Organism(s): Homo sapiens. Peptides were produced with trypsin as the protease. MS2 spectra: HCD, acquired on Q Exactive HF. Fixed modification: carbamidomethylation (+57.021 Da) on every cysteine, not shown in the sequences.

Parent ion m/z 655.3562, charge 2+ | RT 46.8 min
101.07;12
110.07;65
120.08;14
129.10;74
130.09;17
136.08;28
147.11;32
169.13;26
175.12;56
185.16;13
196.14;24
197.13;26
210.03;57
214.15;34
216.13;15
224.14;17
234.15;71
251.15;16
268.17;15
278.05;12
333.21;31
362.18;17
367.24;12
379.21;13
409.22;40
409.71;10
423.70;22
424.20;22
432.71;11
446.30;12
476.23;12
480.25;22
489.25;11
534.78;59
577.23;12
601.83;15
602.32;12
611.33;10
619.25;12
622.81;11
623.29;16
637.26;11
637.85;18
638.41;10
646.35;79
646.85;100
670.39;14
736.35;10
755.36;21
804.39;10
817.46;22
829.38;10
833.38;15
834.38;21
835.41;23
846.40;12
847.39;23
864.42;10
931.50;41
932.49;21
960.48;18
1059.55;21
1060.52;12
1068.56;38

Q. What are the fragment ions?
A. {"y_1": 147.11, "y_2": 234.15, "y_3": 333.21, "y_4": 446.30, "y_6": 670.39, "y_7": 817.46, "y_8": 931.50, "y_9": 1068.56, "y_9^2+": 534.78, "b_3": 379.21, "b_7": 864.42, "b_7^2+": 432.71, "b_8^2+": 489.25, "y_1-H2O": 129.10, "y_1-NH3": 130.09, "y_2-H2O": 216.13, "b_2-H2O": 224.14, "b_3-NH3": 362.18, "b_4-NH3": 476.23, "b_5-NH3": 623.29, "b_7-H2O": 846.40, "b_7-NH3": 847.39, "b_7-H2O^2+": 423.70, "b_7-NH3^2+": 424.20, "b_8-NH3": 960.48, "b_8-H2O^2+": 480.25, "b_9-NH3": 1059.55, "a_1": 101.07, "a_2": 214.15, "precursor-H2O^2+": 646.35, "precursor-NH3^2+": 646.85, "internal-IH": 251.15, "Imm-H": 110.07, "Imm-F": 120.08}

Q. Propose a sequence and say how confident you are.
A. QIHNFSHLVSK
Assignment confidence: 0.99

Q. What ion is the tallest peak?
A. Peak at m/z 646.85, assigned precursor-NH3^2+: the whole peptide after loss of ammonia.

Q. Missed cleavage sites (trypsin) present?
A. No, none.